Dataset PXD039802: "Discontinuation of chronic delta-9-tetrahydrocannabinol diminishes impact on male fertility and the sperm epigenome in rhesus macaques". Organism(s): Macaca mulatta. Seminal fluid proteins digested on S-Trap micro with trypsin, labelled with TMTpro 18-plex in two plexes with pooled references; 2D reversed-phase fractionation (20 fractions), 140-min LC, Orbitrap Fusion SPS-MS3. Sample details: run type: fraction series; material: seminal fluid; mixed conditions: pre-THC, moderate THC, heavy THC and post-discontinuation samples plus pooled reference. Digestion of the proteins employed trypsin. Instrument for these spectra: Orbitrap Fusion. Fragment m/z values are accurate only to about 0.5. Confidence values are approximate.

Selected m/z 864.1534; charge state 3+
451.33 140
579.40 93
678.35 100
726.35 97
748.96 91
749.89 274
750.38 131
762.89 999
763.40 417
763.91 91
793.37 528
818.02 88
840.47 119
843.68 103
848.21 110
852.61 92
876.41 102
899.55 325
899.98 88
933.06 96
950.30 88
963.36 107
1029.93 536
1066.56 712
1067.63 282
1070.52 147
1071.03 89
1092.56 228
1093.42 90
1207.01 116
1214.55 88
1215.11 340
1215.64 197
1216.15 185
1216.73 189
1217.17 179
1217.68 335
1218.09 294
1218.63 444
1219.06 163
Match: (+304.21)-MLEDWIK(+304.21)PENFQK(+304.21), near certain, 99%
PTMs: a TMTpro tag on the N-terminus, a TMTpro tag on K7 and a TMTpro tag on K13 | Calculated mass: 2589.4447 Da | Precursor error: -2.4 ppm | Explained intensity: 49% | Backbone bonds with an ion: 8 of 12 | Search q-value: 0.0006 | Residues whose order the peaks leave open: M1-E3, W5-I6, P8-E9
Fragment ions: 451.33 = y1 | 579.40 = y2 | 678.35 = b3 | 726.35 = y3 | 749.89 = y7^2 | 762.89 = b7^2 | 793.37 = b4 | 840.47 = y4 | 876.41 = b9^2 | 899.55 = y9^2 | 933.06 = b10^2 | 1066.56 = y6 | 1067.63 = y6+i | 1070.52 = b12^2 | 1092.56 = b6 | 1093.42 = b6+i